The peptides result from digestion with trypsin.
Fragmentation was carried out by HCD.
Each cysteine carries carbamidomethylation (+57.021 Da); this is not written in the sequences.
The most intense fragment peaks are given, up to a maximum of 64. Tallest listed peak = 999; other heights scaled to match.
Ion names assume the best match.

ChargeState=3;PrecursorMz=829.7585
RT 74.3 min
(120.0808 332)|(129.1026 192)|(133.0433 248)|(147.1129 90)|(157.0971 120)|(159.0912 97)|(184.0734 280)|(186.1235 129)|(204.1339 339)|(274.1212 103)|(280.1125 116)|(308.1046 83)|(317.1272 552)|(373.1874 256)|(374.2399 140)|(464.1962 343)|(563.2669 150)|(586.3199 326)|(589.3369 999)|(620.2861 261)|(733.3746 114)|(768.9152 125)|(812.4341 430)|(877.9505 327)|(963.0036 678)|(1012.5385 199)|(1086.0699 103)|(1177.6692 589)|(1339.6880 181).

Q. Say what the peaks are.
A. y1 (147.11); y2 (204.13); y4 (374.24); y6 (586.32); y12 (1177.67); y12++ (589.34); y15++ (768.92); y16++ (812.43); y17++ (877.95); y19++ (963.00); y20++ (1012.54); y21++ (1086.07); b1 (157.10); b2 (317.13); b3 (464.20); b4 (563.27); b5 (620.29); b6 (733.37); y2-H2O (186.12); a1 (129.10); int. CF-CO (280.11); int. CF (308.10); imm. F (120.08); imm. C(cam) (133.04)

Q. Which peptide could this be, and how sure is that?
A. (carb)-LCFVGLMSMIDPPRAAVPDAVGK
Certainty: 0.90

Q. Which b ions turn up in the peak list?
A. b1, b2, b3, b4, b5 and b6.

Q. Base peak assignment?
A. Peak at m/z 589.3369, assigned y12++: the last 12 residues (PPRAAVPDAVGK), charge 2+.

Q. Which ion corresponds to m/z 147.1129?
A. m/z 147.1129 is due to y1, that is, the last residue (K), charge 1+.

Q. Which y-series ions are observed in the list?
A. y1, y2, y4, y6, y12, y15, y16, y17, y19, y20 and y21.